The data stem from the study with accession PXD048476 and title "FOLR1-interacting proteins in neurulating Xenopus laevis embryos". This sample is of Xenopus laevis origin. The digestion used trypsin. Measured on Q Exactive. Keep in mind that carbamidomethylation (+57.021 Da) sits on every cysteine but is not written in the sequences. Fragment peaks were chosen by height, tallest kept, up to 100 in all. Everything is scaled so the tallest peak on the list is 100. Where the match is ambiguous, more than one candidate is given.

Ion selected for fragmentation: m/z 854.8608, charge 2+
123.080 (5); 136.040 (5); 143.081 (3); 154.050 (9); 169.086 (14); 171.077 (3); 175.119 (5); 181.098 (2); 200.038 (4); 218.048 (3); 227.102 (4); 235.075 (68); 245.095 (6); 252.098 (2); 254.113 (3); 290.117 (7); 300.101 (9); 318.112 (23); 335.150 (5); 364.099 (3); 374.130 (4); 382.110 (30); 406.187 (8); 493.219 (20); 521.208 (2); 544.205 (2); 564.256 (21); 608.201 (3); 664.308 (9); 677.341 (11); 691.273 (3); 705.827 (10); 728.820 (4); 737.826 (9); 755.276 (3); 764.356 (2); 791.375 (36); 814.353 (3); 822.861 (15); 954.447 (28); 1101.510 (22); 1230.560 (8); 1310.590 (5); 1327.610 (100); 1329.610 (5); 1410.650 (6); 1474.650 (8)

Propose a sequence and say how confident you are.
1) SM[+15.9949]M[+15.9949]PEFYNLASACR, 99%

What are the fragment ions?
b2-CH4SO 171.077, y1 175.119, int. PE 227.102, b2 235.075, int. M[+15.9949]P 245.095, b3-CH4SO 318.112, y2 335.150, b3-H2O 364.099, b3 382.110, y3 406.187, y4 493.219, int. M[+15.9949]PEF 521.208, b5-CH4SO 544.205, y5 564.256, b5 608.201, y11^2+ 664.308, y6 677.341, b6-CH4SO 691.273, y12-CH4SO^2+ 705.827, y12-H2O^2+ 728.820, y12^2+ 737.826, b6 755.276, prec-CH4SO^2+ 822.861, y8 954.447, y9 1101.510, y10 1230.560, y11-NH3 1310.590, y11 1327.610, y12-CH4SO 1410.650, y12 1474.650